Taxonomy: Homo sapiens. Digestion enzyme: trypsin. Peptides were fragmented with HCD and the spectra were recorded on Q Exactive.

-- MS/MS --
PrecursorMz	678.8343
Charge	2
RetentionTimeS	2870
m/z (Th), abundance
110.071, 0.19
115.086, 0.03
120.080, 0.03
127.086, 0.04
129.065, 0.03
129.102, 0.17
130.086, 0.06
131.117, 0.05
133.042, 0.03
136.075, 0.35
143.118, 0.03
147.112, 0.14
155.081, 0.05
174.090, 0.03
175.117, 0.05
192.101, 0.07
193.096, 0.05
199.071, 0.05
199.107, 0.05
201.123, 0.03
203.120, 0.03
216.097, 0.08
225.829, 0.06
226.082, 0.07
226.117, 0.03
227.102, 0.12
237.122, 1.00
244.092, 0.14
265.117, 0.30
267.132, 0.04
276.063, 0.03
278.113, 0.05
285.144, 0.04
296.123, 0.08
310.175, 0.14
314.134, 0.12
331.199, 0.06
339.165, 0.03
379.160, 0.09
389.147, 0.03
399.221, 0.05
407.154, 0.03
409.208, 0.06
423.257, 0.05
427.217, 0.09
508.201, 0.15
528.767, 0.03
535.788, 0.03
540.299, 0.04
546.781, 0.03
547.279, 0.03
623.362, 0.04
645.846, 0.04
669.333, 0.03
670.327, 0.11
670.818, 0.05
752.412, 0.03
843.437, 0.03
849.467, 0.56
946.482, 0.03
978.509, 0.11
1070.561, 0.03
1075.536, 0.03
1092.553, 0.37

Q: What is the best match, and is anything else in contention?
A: TYNEPESLIYK (0.99)

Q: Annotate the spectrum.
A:
ion	m/z
y1-H2O	129.102
y1-NH3	130.086
imm(Y)	136.075
y1	147.112
internal-EP-CO	199.107
internal-SL	201.123
internal-NE-CO	216.097
internal-NE-H2O	226.082
internal-EP	227.102
a2	237.122
internal-NE	244.092
b2	265.117
internal-YN	278.113
internal-PES-H2O	296.123
y2	310.175
internal-PES	314.134
b3	379.160
internal-YNE-H2O	389.147
internal-YNE	407.154
y3	423.257
internal-PESL	427.217
b4	508.201
internal-PESLI	540.299
y9++	546.781
y9++ isotope	547.279
prec-NH3++	670.327
y6	752.412
y7	849.467
y8	978.509
y9	1092.553

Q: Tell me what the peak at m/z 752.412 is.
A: The peak at m/z 752.412 comes from y6, that is, the last 6 residues (ESLIYK), charge 1+.

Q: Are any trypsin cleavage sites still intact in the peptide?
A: There are none.

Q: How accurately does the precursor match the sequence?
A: theoretical_mz=678.8377; error=-5.0 ppm.

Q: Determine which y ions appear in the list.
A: y1, y2, y3, y6, y7, y8 and y9.